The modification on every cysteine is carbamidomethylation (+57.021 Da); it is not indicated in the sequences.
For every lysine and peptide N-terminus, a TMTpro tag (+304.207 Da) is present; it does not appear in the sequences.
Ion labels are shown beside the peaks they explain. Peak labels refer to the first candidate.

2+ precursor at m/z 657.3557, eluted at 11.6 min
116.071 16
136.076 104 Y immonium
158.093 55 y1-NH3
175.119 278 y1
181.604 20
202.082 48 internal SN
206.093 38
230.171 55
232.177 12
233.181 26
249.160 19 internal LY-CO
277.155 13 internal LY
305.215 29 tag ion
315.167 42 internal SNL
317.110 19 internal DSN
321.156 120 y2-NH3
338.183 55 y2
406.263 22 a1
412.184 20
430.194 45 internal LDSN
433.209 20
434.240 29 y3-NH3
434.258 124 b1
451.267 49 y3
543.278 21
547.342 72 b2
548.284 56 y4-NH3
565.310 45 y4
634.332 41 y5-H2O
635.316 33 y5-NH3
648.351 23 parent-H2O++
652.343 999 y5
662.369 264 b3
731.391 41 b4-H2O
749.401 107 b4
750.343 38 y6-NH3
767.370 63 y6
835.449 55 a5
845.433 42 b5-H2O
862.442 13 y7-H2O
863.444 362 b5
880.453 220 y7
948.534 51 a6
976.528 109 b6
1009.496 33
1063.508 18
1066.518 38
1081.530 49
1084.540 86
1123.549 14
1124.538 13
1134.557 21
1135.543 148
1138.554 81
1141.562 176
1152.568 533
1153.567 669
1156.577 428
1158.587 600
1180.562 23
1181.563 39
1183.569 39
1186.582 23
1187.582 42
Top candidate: ELDSNLYR
Confidence: 0.99
Calculated mass: 1312.6948 Da
Mass error: +1.6 ppm
Matched intensity: 53%
Bond coverage: 7 of 7
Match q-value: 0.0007
Protein's organism: Mus musculus
Precursor neutral mass: 1312.697 Da
Residues whose order the peaks leave open: none

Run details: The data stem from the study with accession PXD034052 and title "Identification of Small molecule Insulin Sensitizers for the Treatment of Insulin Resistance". Derived from Mus musculus. Recorded for this sample: multiplex: pooled TMTpro-16plex channels of mixed experimental conditions. The sample was digested using trypsin. The measurements used Orbitrap Eclipse as the mass spectrometer and HCD for fragmentation.